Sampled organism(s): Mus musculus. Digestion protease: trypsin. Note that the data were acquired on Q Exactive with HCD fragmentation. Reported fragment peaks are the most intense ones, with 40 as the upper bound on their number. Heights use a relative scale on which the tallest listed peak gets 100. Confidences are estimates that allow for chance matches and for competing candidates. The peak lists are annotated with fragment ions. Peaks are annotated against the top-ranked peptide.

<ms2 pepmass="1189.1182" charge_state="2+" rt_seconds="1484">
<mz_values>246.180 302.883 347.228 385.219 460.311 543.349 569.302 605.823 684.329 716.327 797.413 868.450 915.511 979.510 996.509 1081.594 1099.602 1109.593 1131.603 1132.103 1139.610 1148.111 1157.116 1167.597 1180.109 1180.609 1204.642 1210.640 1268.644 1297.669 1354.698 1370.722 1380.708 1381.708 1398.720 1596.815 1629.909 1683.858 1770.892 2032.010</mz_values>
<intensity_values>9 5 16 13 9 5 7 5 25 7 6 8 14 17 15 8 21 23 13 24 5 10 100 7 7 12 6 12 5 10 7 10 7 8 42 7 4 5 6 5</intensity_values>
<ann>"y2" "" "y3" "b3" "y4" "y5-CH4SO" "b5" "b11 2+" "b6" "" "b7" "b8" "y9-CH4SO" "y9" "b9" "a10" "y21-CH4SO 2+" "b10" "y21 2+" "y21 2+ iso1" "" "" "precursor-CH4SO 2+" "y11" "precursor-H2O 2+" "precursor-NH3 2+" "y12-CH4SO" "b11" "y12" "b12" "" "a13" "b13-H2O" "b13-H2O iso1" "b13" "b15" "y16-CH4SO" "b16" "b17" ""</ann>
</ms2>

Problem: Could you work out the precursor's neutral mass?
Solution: The m/z less the proton mass (1.00728), all multiplied by 2, is 2376.222 Da.

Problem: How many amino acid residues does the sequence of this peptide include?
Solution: The peptide is 22 residues long.

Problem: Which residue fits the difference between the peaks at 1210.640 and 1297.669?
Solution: Observed 87.029, residue mass 87.032, matched to serine (S).

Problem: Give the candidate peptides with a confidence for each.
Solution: DIRPSDIAQITSTPTSSM(+15.99)LTVK
Confidence: 99%
Also possible: none close

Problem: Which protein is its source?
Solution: Titin (Ttn, A2ASS6), residues 22208 to 22229.

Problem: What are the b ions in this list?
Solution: b3, b5, b6, b7, b8, b9, b10, b11, b12, b13, b15, b16 and b17.